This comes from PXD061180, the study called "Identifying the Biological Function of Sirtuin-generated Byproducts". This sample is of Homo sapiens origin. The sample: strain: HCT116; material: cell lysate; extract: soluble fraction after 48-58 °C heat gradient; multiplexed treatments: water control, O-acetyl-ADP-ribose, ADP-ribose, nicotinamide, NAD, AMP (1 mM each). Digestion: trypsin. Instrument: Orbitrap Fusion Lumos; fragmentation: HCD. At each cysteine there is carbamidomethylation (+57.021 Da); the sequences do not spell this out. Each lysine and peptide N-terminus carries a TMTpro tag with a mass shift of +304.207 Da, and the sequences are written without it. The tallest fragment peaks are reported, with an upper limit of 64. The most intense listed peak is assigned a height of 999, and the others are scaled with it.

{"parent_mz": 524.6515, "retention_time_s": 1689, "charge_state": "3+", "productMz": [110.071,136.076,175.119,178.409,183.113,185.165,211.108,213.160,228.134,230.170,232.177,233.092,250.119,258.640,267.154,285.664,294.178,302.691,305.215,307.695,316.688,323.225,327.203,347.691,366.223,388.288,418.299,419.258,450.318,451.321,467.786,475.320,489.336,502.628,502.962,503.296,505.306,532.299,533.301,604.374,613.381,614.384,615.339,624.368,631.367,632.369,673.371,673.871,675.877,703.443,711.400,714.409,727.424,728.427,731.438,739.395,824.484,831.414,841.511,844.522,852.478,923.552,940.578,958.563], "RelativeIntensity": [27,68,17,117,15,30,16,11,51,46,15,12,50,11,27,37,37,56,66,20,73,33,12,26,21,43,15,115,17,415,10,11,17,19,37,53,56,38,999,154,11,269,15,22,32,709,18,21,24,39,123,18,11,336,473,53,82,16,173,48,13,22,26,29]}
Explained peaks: 451.321 = y1 | 614.384 = y2 | 307.695 = y2 2+ | 728.427 = y3 | 841.511 = y4 | 940.578 = y5 | 419.258 = b1 | 533.301 = b2 | 632.369 = b3 | 731.438 = b4 | 844.522 = b5 | 958.563 = b6 | 711.400 = y3-NH3 | 824.484 = y4-NH3 | 923.552 = y5-NH3 | 615.339 = b3-NH3 | 714.409 = b4-NH3 | 505.306 = a2 | 604.374 = a3 | 703.443 = a4 | 185.165 = internal-VI-CO | 213.160 = internal-VI | 228.134 = internal-IN | 327.203 = internal-VIN | 136.076 = Imm-Y | 305.215 = intact tag
Possible sequences:
#1 NNVVINYK [0.99]
Modifications: only the fixed ones | Organism: Homo sapiens